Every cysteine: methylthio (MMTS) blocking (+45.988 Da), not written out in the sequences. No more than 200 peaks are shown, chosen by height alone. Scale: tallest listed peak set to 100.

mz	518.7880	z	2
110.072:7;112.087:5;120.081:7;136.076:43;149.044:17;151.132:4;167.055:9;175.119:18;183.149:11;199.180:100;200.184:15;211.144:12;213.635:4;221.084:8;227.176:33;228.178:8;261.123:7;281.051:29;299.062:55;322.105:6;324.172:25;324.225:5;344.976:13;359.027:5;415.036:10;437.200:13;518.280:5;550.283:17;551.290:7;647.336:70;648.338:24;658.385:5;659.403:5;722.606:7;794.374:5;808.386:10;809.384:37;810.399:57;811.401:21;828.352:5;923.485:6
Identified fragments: y1+ (175.119), y3+ (437.200), y4+ (550.283), y5+ (647.336), y5++ (324.172), y6+ (810.399), y7+ (923.485), b2+ (227.176), a2+ (199.180), internal PL-CO (183.149), internal PL (211.144), internal YP (261.123), imm R-NH3 (112.087), imm Y (136.076), a2+ isotope (200.184), b2+ isotope (228.178), y4+ isotope (551.290), y5+ isotope (648.338), y6+ isotope (811.401)
Hits:
1) LIYPLLCR 0.99
Modified residues: only the fixed ones
Chemical formula: C48H81N11O10S2
Monoisotopic mass: 1035.5609 Da
Precursor error: +0.5 ppm
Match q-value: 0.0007
Organism: Homo sapiens

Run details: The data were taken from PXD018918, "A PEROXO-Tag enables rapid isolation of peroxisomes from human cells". Sampled organism(s): Homo sapiens. Sample details: strain: HEK293T; material: whole-cell lysate; extract: none (whole-cell digest); pool: Control-PEROXO and HA-PEROXO cells combined, high pH fractionated. The proteins had been digested by trypsin. The measurements were made on Q Exactive HF-X.